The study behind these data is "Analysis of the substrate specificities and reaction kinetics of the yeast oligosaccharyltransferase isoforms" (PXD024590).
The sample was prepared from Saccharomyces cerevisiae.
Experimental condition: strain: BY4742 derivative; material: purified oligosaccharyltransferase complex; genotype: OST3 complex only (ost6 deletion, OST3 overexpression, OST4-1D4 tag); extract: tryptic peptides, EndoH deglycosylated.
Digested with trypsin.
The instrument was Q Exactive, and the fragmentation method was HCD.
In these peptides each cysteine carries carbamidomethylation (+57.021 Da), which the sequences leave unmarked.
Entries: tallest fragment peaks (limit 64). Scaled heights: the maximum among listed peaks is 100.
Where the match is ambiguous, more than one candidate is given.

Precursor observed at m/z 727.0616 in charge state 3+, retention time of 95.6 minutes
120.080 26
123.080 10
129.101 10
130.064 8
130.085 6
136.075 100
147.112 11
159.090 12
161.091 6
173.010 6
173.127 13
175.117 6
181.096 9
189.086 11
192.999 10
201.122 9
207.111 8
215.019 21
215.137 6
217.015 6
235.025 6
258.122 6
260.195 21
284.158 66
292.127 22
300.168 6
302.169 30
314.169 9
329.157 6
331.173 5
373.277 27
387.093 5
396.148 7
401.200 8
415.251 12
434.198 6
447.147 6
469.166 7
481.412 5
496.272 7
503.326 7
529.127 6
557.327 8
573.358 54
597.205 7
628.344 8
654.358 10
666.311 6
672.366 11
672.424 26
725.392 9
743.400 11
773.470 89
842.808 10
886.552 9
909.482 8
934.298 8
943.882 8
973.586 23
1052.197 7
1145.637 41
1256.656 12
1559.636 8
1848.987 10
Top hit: TSLLWAAYQGDSLTVAELLK (firm, 99%)
Elemental formula: C100H159N23O31
Calculated monoisotopic mass: 2178.1572 Da
Explained intensity: 74%
Bonds covered: 14 of 19
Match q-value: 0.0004
Source protein: Palmitoyltransferase AKR1 (AKR1, P39010)
Precursor neutral mass: 2178.163 Da
Stretches of unproven order: T1-S2, W5-A6, Y8-Q9, G10-D11, A16-E17
What each peak is: y1-H2O (129.101); y1-NH3 (130.085); imm Y (136.075); y1 (147.112); imm W (159.090); a2 (161.091); internal-SL-CO (173.127); b2 (189.086); internal-SL (201.122); internal-LT (215.137); internal-WA (258.122); y2 (260.195); b3-H2O (284.158); internal-YQ (292.127); internal-LW (300.168); b3 (302.169); internal-AEL (314.169); internal-WAA (329.157); y3 (373.277); internal-TVAE (401.200); b4 (415.251); internal-AAYQ (434.198); y5 (573.358); y12-H2O^2 (628.344); b6-H2O (654.358); b6 (672.366); y6 (672.424); b7-H2O (725.392); b7 (743.400); y7 (773.470); y8 (886.552); y9 (973.586); y11 (1145.637); y12-NH3 (1256.656)